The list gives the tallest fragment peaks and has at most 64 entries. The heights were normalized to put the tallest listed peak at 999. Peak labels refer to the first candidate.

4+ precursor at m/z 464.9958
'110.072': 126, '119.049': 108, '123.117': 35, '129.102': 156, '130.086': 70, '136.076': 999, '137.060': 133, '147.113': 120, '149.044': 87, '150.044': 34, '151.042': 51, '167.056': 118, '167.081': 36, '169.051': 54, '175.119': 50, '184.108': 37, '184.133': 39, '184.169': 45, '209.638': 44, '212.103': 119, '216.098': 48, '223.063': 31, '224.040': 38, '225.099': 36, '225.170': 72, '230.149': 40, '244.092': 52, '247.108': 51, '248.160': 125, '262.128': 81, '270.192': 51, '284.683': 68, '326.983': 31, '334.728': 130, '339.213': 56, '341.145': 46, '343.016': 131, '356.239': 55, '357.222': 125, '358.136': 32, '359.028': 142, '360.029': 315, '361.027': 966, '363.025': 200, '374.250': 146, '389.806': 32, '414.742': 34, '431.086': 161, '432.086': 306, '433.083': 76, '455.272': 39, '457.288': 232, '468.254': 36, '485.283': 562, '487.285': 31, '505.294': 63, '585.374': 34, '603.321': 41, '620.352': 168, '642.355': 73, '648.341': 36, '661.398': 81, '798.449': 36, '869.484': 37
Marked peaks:
147.113 → y1 +K
248.160 → y2 +T
209.638 → y4^2+ +AV
505.294 → y5 +S
642.355 → y6 +H
869.484 → y8 +NL
270.192 → b2 +RL
357.222 → b3 +S
485.283 → b4 +Q
648.341 → b5 +Y
129.102 → y1-H2O
130.086 → y1-NH3
230.149 → y2-H2O
487.285 → y5-H2O
339.213 → b3-H2O
468.254 → b4-NH3
457.288 → a4
620.352 → a5
341.145 → internal PNE
358.136 → internal NEN
110.072 → H immonium
136.076 → Y immonium
Ranked matches: {"RLSQYPNENLHSAVTK": "99%"}
Modified residues: none
Theoretical neutral mass: 1855.9541 Da
Mass error: +0.0 ppm
Matched intensity: 42%
Backbone bonds with an ion: 10 of 15
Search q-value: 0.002
From protein: von Willebrand factor A domain-containing protein 8 (VWA8, A3KMH1)
Position in protein: 668-683
Observed mass: 1855.954 Da
Stretches of unproven order: R1-L2, P6-E8, N9-L10, A13-V14

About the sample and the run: Sample source (organism): Homo sapiens. Sample details: treatment: bait MBTPS1 (S1P); extract: co-immunoprecipitation. The digestion used trypsin. Fragmentation: HCD; instrument: TripleTOF 5600.